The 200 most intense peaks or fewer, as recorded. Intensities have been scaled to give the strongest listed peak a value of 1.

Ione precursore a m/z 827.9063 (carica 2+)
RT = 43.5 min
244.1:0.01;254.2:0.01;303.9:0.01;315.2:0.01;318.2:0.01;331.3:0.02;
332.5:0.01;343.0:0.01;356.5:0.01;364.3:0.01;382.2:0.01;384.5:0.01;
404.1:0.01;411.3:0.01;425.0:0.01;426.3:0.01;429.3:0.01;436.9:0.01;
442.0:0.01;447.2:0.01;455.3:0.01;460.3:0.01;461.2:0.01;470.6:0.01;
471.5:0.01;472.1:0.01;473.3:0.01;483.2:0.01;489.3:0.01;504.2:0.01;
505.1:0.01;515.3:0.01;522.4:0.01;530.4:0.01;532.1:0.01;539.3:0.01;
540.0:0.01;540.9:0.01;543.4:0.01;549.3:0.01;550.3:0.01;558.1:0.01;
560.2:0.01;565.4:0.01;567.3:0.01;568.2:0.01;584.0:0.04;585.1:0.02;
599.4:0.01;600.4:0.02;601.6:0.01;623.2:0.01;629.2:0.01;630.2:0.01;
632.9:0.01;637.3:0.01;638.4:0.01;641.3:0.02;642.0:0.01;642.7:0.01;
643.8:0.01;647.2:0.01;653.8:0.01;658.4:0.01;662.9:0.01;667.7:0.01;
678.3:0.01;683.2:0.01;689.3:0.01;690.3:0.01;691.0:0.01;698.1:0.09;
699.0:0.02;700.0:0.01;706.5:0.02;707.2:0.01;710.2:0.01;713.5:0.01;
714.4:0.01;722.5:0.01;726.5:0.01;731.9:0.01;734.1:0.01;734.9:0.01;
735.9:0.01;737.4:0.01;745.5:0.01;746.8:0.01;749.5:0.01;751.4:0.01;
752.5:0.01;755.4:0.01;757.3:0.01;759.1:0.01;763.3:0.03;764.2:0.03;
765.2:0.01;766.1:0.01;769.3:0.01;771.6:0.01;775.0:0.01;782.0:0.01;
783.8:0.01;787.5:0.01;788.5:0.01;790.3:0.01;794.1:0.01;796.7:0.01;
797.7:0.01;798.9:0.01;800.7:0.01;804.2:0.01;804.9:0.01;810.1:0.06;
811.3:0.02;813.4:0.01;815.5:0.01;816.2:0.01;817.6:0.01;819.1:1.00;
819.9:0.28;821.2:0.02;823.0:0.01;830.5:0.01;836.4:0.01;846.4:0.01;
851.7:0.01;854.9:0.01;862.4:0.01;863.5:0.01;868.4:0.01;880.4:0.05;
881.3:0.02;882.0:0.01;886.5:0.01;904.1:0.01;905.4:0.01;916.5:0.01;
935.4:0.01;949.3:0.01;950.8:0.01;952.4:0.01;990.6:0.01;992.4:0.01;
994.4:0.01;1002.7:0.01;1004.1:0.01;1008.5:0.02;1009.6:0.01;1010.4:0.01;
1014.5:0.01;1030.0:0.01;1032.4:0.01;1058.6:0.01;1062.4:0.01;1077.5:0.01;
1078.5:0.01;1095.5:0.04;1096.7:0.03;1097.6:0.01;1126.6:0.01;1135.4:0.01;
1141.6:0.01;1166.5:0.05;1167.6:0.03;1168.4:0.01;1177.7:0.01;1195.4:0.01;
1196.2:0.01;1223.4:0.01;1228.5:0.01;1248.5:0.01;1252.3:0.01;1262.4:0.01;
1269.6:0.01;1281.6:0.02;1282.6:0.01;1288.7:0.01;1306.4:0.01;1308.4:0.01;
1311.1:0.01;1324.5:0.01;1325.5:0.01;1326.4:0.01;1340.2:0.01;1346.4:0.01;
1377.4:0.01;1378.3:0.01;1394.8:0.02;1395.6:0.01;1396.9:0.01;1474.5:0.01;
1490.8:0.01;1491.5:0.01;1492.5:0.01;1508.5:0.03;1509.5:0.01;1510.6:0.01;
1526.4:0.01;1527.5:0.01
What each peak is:
- parent-H2O(2+), 819.1
- y12(2+), 698.1
- y10, 1166.5
- y7, 880.4
- y10(2+), 584.0
- y9, 1095.5
- y13(2+), 763.3
- y9 isotope, 1096.7
- y7 isotope, 881.3
Sequence: EMLDASKEQYEALK (confidence 99%)
Formula: C71H115N17O26S
Theoretical neutral mass: 1653.7920 Da
Precursor mass error: +3.7 ppm
Matched intensity: 47%
Bonds covered: 5 of 13
From protein: DUF3160 domain-containing protein (SAMN02745229_03167, A0A1M6BJ46)
Location: 193-206
Order taken from the database: L3-D4, S6-K7, E8-K14

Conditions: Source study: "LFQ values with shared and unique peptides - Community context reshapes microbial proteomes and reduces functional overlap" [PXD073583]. Digestion: trypsin. Precursor fragmentation: CID. The fragment scans are low resolution (about ±0.5 m/z).